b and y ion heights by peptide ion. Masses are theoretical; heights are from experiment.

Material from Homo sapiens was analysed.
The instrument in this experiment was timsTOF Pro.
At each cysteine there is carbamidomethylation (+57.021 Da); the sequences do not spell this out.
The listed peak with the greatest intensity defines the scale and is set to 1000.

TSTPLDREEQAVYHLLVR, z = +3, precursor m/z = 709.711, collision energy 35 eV
319.211 [518] "y(5)++",
387.271 [232] "y(3)+",
400.742 [527] "y(6)++",
500.355 [732] "y(4)+",
515.246 [250] "b(9)++",
614.346 [455] "y(10)++",
615.298 [223] "b(6)+",
637.414 [652] "y(5)+",
678.867 [554] "y(11)++",
756.918 [250] "y(12)++",
800.478 [438] "y(6)+",
814.431 [1000] "y(13)++",
870.973 [384] "y(14)++",
899.546 [455] "y(7)+",
919.500 [786] "y(15)++",
927.473 [107] "b(16)++",
970.023 [661] "y(16)++",
970.583 [196] "y(8)+",
1013.539 [366] "y(17)++",
1029.485 [348] "b(9)+",
1327.649 [295] "b(12)+"

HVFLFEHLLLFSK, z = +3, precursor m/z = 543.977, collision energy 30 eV
234.145 [437] "y(2)+",
237.135 [854] "b(2)+",
381.213 [107] "y(3)+",
384.203 [117] "b(3)+",
429.266 [650] "y(7)++",
455.732 [835] "b(7)++",
494.297 [631] "y(4)+",
497.287 [699] "b(4)+",
512.274 [495] "b(8)++",
568.816 [1000] "b(9)++",
607.381 [456] "y(5)+",
625.358 [748] "b(10)++",
644.355 [524] "b(5)+",
697.398 [359] "y(11)++",
698.892 [388] "b(11)++",
720.465 [427] "y(6)+",
742.408 [398] "b(12)++",
746.932 [369] "y(12)++",
773.398 [796] "b(6)+",
857.524 [320] "y(7)+",
910.457 [553] "b(7)+",
986.567 [233] "y(8)+",
1136.625 [272] "b(9)+"

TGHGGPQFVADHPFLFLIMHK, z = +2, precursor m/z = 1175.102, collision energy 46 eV
284.172 [1000] "y(2)+",
296.135 [494] "b(3)+",
410.178 [1000] "b(5)+",
415.212 [472] "y(3)+",
507.231 [308] "b(6)+",
528.296 [275] "y(4)+",
635.290 [428] "b(7)+",
782.358 [220] "b(8)+",
788.449 [121] "y(6)+",
881.426 [264] "b(9)+",
901.533 [231] "y(7)+",
952.464 [110] "b(10)+",
1067.490 [494] "b(11)+",
1204.549 [363] "b(12)+",
1282.713 [110] "y(10)+",
1561.755 [110] "b(15)+"

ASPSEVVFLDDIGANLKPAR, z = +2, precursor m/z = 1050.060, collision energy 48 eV
256.129 [575] "b(3)+",
343.209 [1000] "y(3)+",
471.304 [478] "y(4)+",
472.204 [566] "b(5)+",
571.272 [274] "b(6)+",
584.388 [115] "y(5)+",
670.341 [389] "b(7)+",
769.468 [487] "y(7)+",
817.409 [496] "b(8)+",
826.489 [593] "y(8)+",
930.493 [97] "b(9)+",
939.573 [372] "y(9)+",
1054.600 [407] "y(10)+",
1160.547 [327] "b(11)+",
1169.627 [89] "y(11)+",
1282.711 [248] "y(12)+",
1330.652 [89] "b(13)+",
1429.780 [283] "y(13)+"

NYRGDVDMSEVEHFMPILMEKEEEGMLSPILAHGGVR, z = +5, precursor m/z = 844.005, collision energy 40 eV
246.122 [218] "b(4)++",
355.209 [191] "y(7)++",
388.230 [491] "y(4)+",
460.277 [718] "y(9)++",
503.793 [782] "y(10)++",
525.289 [200] "y(5)+",
560.335 [673] "y(11)++",
596.326 [1000] "y(6)+",
606.263 [473] "b(5)+",
633.775 [400] "b(11)++",
654.366 [373] "y(13)++",
698.296 [109] "b(12)++",
705.331 [236] "b(6)+",
709.410 [682] "y(7)+",
718.888 [491] "y(14)++",
766.825 [591] "b(13)++",
783.409 [591] "y(15)++",
820.358 [255] "b(7)+",
822.494 [345] "y(8)+",
840.360 [609] "b(14)++",
847.930 [709] "y(16)++",
905.880 [436] "b(15)++",
911.978 [245] "y(17)++",
919.547 [400] "y(9)+",
954.406 [227] "b(16)++",
976.499 [382] "y(18)++",
1006.579 [100] "y(10)+",
1010.948 [354] "b(17)++",
1042.019 [336] "y(19)++",
1067.490 [618] "b(18)++",
1098.561 [273] "y(20)++",
1133.010 [218] "b(19)++",
1197.532 [91] "b(20)++"

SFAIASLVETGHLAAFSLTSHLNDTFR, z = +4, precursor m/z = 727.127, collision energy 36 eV
235.108 [650] "b(2)+",
306.145 [710] "b(3)+",
383.198 [100] "y(6)++",
419.229 [630] "b(4)+",
423.235 [1000] "y(3)+",
451.728 [560] "y(7)++",
495.244 [710] "y(8)++",
538.262 [540] "y(4)+",
545.767 [450] "y(9)++",
577.298 [270] "b(6)+",
602.309 [400] "y(10)++",
607.314 [710] "b(12)++",
645.826 [370] "y(11)++",
652.305 [220] "y(5)+",
719.360 [470] "y(12)++",
734.893 [100] "b(15)++",
765.389 [320] "y(6)+",
790.397 [640] "y(14)++",
846.939 [500] "y(15)++",
902.448 [110] "y(7)+",
908.486 [100] "b(18)++",
915.468 [430] "y(16)++",
943.979 [410] "y(17)++",
989.480 [290] "y(8)+",
994.503 [230] "y(18)++",
1059.024 [910] "y(19)++",
1090.528 [480] "y(9)+",
1108.558 [680] "y(20)++",
1165.100 [630] "y(21)++",
1203.612 [100] "y(10)+",
1208.616 [340] "y(22)++",
1213.621 [110] "b(12)+",
1244.135 [110] "y(23)++",
1290.644 [130] "y(11)+",
1437.712 [260] "y(12)+",
1508.749 [440] "y(13)+"

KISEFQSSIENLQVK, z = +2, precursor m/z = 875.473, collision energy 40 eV
242.186 [357] "b(2)+",
246.181 [86] "y(2)+",
329.218 [150] "b(3)+",
374.240 [514] "y(3)+",
458.261 [379] "b(4)+",
487.324 [371] "y(4)+",
601.367 [264] "y(5)+",
605.329 [71] "b(5)+",
730.409 [164] "y(6)+",
733.388 [1000] "b(6)+",
820.420 [428] "b(7)+",
907.452 [86] "b(8)+",
930.525 [271] "y(8)+",
1017.557 [164] "y(9)+",
1145.616 [428] "y(10)+",
1149.579 [193] "b(10)+",
1263.622 [529] "b(11)+",
1292.684 [428] "y(11)+",
1376.706 [207] "b(12)+"

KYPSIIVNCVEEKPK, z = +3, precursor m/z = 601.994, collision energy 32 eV
244.166 [475] "y(2)+",
292.166 [467] "b(2)+",
372.261 [767] "y(3)+",
445.226 [225] "y(7)++",
476.250 [542] "b(4)+",
501.303 [675] "y(4)+",
502.247 [817] "y(8)++",
551.782 [83] "y(9)++",
587.818 [458] "b(10)++",
589.334 [750] "b(5)+",
608.324 [633] "y(10)++",
630.346 [800] "y(5)+",
664.866 [358] "y(11)++",
702.419 [1000] "b(6)+",
708.382 [233] "y(12)++",
716.861 [250] "b(12)++",
729.414 [392] "y(6)+",
756.908 [575] "y(13)++",
801.487 [450] "b(7)+",
829.435 [200] "b(14)++",
838.440 [250] "y(14)++",
889.445 [358] "y(7)+",
915.530 [467] "b(8)+",
1003.488 [367] "y(8)+",
1102.556 [483] "y(9)+",
1215.640 [83] "y(10)+",
1415.756 [100] "y(12)+"

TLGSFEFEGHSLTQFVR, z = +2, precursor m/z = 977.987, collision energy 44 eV
421.256 [702] "y(3)+",
506.261 [343] "b(5)+",
635.304 [373] "b(6)+",
650.362 [433] "y(5)+",
763.446 [388] "y(6)+",
782.372 [1000] "b(7)+",
850.478 [149] "y(7)+",
1044.558 [672] "y(9)+",
1105.495 [388] "b(10)+",
1449.712 [358] "y(12)+"

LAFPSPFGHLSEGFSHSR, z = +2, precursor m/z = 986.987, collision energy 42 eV
332.197 [1000] "b(3)+",
399.210 [174] "y(3)+",
486.242 [145] "y(4)+",
516.282 [159] "b(5)+",
690.332 [406] "y(6)+",
760.403 [377] "b(7)+",
819.374 [696] "y(7)+",
906.406 [304] "y(8)+",
954.483 [377] "b(9)+",
1019.490 [638] "y(9)+",
1067.567 [174] "b(10)+",
1156.549 [580] "y(10)+",
1213.571 [377] "y(11)+",
1283.642 [551] "b(12)+",
1360.639 [174] "y(12)+"

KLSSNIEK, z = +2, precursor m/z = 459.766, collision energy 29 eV
276.155 [628] "y(2)+",
329.218 [314] "b(3)+",
389.239 [471] "y(3)+",
503.282 [771] "y(4)+",
530.293 [614] "b(5)+",
643.377 [357] "b(6)+",
677.346 [571] "y(6)+",
772.420 [1000] "b(7)+",
790.430 [343] "y(7)+"

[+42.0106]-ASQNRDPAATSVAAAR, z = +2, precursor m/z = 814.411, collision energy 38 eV
388.230 [488] "y(4)+",
487.299 [79] "y(5)+",
574.331 [1000] "y(6)+",
599.290 [299] "b(5)+",
675.378 [378] "y(7)+",
714.317 [583] "b(6)+",
746.416 [236] "y(8)+",
817.453 [94] "y(9)+",
914.505 [527] "y(10)+",
953.444 [315] "b(9)+"

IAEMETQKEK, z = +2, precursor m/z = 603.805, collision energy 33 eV
314.171 [1000] "b(3)+",
404.250 [293] "y(3)+",
633.357 [537] "y(5)+",
762.399 [451] "y(6)+",
893.440 [549] "y(7)+",
1022.482 [792] "y(8)+",
1093.519 [427] "y(9)+"